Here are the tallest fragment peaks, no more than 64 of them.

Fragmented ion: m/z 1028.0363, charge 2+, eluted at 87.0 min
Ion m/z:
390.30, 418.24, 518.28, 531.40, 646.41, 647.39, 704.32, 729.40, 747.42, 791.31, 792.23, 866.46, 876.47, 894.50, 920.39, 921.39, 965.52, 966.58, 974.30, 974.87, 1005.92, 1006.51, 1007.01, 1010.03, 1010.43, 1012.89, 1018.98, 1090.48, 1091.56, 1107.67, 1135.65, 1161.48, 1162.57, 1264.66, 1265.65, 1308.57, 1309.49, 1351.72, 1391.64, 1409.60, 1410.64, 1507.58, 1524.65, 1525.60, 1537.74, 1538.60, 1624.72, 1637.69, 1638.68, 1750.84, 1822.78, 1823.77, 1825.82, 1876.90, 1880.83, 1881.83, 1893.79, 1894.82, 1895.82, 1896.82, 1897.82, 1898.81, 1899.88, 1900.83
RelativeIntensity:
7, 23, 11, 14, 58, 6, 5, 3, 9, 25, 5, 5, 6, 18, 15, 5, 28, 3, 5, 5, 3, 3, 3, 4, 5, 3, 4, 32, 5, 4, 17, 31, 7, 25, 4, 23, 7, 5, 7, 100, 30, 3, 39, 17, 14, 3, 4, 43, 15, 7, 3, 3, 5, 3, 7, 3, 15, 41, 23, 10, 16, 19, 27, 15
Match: (+304.21)-LIDTFAGLESGESANAR
Probability correct: 99%
Mods: a TMTpro tag on the N-terminus
Elemental formula: C82[13C]7H144N22[15N]2O31
Calculated mass: 2054.0605 Da
Matched intensity: 75%
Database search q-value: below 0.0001
Protein: Regulatory protein, LuxR:Response regulator receiver (KY5_0642c, A0A291Q1P5)
Residues: 133-149
Protein's organism: Streptomyces formicae
Precursor neutral mass: 2054.058 Da
Marked peaks:
518.28  y5
704.32  y7
791.31  y8
920.39  y9
1090.48  y11
1161.48  y12
1308.57  y13
1409.60  y14
1524.65  y15
1637.69  y16
418.24  b1
531.40  b2
646.41  b3
747.42  b4
894.50  b5
965.52  b6
1135.65  b8
1264.66  b9
1351.72  b10
1537.74  b12
1624.72  b13
1880.83  b16
1391.64  y14-H2O
1507.58  y15-NH3
729.40  b4-H2O
876.47  b5-H2O
390.30  a1
866.46  a5
1107.67  a8
1018.98  p-H2O^2
792.23  y8+i
921.39  y9+i
966.58  b6+i
1091.56  y11+i
1162.57  y12+i
1265.65  b9+i
1309.49  y13+i
1410.64  y14+i
1525.60  y15+i
1538.60  b12+i
1638.68  y16+i
1881.83  b16+i

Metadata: The biological material was derived from Streptomyces formicae. Sample details: material: whole-cell biomass; medium: SFM agar; time: 5 days growth. Digestion was done with trypsin. Fragmentation: CID; instrument: Orbitrap Eclipse. Fragments were measured at unit resolution, so match them within 0.5 m/z.